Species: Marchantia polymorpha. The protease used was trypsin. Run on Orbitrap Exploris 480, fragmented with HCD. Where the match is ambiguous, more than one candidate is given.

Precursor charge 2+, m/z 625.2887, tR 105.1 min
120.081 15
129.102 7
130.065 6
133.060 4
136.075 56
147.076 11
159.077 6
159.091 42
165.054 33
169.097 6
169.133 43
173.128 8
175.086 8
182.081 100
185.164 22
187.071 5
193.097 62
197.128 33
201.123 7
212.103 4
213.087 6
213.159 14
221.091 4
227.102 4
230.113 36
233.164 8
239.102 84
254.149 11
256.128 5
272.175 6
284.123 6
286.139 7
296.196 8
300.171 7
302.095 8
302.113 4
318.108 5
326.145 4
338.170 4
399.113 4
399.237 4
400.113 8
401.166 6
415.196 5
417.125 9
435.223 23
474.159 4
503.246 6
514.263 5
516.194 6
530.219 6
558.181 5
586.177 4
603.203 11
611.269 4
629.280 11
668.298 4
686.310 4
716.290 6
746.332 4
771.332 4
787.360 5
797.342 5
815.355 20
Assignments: 182.081 (y1); 239.102 (y2); 136.075 (Y immonium); 169.133 (int PV-CO); 159.091 (W immonium); 197.128 (int PV); 435.223 (y4); 185.164 (a2); 815.355 (b7); 213.159 (b2); 254.149 (int PVG); 417.125 (int DDGE); 300.171 (int LW); 284.123 (int GEP); 272.175 (int LW-CO); 159.077 (int GE-CO); 787.360 (a7); 514.263 (b4); 797.342 (b7-H2O); 187.071 (int GE); 415.196 (int LWD); 686.310 (b6); 302.113 (int WD); 221.091 (y2-H2O); 399.237 (b3); 227.102 (int EP); 668.298 (b6-H2O); 338.170 (y3); 474.159 (int WDDG)
Match: VLWDDGEPVGY
Conf.: very strong
Alternatives: none
PTMs: none | Chemical formula: C58H80N12O19 | Matched intensity: 61% | Cleavages seen: 8 of 10 | Observed mass: 1248.563 Da | Residues whose order the peaks leave open: V1-L2, D5-G6